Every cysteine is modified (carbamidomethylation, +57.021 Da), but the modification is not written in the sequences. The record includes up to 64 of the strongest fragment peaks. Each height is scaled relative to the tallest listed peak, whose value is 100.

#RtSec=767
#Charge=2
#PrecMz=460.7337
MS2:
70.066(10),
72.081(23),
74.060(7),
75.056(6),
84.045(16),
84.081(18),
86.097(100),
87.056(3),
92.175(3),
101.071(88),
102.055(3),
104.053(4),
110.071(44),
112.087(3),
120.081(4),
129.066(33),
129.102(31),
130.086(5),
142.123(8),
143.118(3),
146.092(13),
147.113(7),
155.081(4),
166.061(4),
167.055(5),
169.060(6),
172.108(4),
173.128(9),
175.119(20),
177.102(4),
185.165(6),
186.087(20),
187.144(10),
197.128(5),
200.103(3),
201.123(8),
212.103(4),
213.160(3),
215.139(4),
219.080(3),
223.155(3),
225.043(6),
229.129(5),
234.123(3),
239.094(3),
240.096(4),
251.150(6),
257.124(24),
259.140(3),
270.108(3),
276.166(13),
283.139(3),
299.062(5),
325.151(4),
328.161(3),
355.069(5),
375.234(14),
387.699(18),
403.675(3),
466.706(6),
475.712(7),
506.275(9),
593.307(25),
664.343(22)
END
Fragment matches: {"y1 +R": 175.12, "y2 +T": 276.17, "y3 +V": 375.23, "y4 +M": 506.28, "y5 +S": 593.31, "y6 +A": 664.34, "b2 +AG": 129.07, "b3 +Q": 257.12, "b4 +A": 328.16, "y2-NH3": 259.14, "y7-H2O²⁺": 387.70, "b3-NH3": 240.10, "a2": 101.07, "a3": 229.13, "internal-QA-CO": 172.11, "internal-VT-CO": 173.13, "internal-GQ": 186.09, "internal-QA": 200.10, "internal-VT": 201.12, "internal-SM": 219.08, "immonium V": 72.08, "immonium T": 74.06, "immonium Q-NH3": 84.05, "immonium M": 104.05, "immonium R-NH3": 112.09}
Proposed sequence: AGQASMVTR - almost certain
PTMs: none | Formula: C36H65N13O13S | Monoisotopic mass: 919.4546 Da | Precursor mass error: -1.8 ppm | Intensity explained: 51% | Cleavages seen: 7 of 8 | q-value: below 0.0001 | Protein match: Fructose-bisphosphate aldolase (fbaA, B6EMW3) | Protein positions: 336-344 | Taxon: Aliivibrio salmonicida | Observed mass: 919.453 Da | Order not shown by the fragments: A1-G2

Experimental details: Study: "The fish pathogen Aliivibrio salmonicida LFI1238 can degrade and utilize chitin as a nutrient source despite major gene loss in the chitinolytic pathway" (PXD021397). Source species: Aliivibrio salmonicida LFI1238. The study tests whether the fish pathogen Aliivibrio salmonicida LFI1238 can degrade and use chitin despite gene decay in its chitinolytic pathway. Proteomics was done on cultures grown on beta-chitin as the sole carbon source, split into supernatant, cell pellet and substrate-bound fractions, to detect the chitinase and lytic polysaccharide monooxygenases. Experimental condition: strain: LFI1238; medium: minimal medium with 1% beta-chitin as sole carbon source; time: mid-exponential phase. Protein digestion was performed with trypsin. The mass spectrometer used was Q Exactive, with HCD as the fragmentation method.